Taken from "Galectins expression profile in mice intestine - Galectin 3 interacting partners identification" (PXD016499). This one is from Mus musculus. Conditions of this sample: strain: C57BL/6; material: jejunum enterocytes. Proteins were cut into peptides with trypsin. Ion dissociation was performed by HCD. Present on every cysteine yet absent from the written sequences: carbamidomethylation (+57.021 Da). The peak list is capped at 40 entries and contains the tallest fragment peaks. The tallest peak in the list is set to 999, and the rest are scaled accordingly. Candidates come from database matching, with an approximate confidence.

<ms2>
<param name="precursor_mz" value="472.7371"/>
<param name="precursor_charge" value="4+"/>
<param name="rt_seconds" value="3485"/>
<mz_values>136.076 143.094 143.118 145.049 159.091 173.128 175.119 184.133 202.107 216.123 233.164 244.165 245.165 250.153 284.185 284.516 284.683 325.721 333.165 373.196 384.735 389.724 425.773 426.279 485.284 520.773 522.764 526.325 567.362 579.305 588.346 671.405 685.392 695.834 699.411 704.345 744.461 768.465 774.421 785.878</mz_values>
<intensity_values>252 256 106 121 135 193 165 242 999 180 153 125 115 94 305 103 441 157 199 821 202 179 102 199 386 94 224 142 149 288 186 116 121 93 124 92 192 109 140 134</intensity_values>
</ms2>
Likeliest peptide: FGLYH[Oxidation]VDFDHVNRPR [40%]
Annotation:
- 136.076: immonium Y
- 175.119: y1
- 389.724: y6++
- 520.773: y8++
- 695.834: y11-NH3++
- 704.345: y11++
- 785.878: y12++